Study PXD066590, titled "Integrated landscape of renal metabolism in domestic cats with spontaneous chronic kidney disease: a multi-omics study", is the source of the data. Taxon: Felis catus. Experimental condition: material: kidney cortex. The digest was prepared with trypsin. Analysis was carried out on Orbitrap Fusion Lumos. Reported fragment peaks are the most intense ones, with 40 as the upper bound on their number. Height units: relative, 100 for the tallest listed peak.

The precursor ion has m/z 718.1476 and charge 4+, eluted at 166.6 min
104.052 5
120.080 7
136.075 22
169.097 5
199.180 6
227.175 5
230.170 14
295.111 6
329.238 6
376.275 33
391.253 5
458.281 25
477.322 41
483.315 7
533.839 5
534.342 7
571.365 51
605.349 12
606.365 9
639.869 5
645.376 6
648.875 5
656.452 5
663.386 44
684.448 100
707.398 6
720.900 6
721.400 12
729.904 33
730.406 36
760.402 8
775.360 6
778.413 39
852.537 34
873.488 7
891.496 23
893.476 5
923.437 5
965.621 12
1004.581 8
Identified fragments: y1 +K[TMT6plex] (376.275), y2 +T (477.322), y3 +E (606.365), y4 +G (663.386), y5 +D (778.413), y6 +I (891.496), y7 +I (1004.581), b1 +[TMT6plex]-V (329.238), b2 +E (458.281), b3 +L (571.365), b4 +L (684.448), b6 +PA (852.537), b7 +L (965.621), y4-H2O (645.376), y5-H2O (760.402), y6-H2O (873.488), a4 (656.452), int PA (169.097), int LL-CO (199.180), int LL (227.175), int YM (295.111), Imm-M (104.052), Imm-Y (136.075), intact tag (230.170)
Peptide candidates:
#1 [TMT6plex]-VELLPALTDNYMYLIIDGETK[TMT6plex] [99%]
PTMs: a TMT 6/10/11-plex tag on the N-terminus and a TMT 6/10/11-plex tag on K21 | Matched intensity: 76% | Bonds covered: 13 of 20 | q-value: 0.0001 | Observed mass: 2868.561 Da | Order not shown by the fragments: P5-A6, T8-L14